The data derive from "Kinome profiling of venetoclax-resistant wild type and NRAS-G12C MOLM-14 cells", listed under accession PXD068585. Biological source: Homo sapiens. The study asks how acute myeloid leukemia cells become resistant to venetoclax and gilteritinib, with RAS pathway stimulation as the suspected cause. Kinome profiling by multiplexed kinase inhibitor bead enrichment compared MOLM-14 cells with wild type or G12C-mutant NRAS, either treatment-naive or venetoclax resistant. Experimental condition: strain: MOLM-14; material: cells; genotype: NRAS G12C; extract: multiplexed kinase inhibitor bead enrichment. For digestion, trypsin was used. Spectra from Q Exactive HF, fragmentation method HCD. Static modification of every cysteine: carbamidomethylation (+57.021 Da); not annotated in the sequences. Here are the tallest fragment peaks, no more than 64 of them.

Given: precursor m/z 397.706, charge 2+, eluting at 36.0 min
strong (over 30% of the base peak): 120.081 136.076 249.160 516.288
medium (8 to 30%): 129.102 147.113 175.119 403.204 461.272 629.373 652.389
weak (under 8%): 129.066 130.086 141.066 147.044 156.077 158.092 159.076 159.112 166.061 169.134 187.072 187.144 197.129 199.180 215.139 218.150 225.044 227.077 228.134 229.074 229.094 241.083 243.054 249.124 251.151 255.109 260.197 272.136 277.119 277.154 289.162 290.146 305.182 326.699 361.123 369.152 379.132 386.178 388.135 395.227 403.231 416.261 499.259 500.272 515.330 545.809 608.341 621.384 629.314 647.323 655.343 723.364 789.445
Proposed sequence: ADFGVSAK 85%
Mods: none
Molecular formula: C35H55N9O12
Theoretical neutral mass: 793.3970 Da
Share of listed intensity explained: 22%
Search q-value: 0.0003
Measured neutral mass: 793.397 Da
Specificity: one end was not made by the enzyme
Matched peaks:
ion	m/z
imm. F	120.08
y1-H2O	129.10
y1-NH3	130.09
y1	147.11
a2	159.08
b2	187.07
y2	218.15
y3	305.18
y5	461.27
y6	608.34
y7	723.36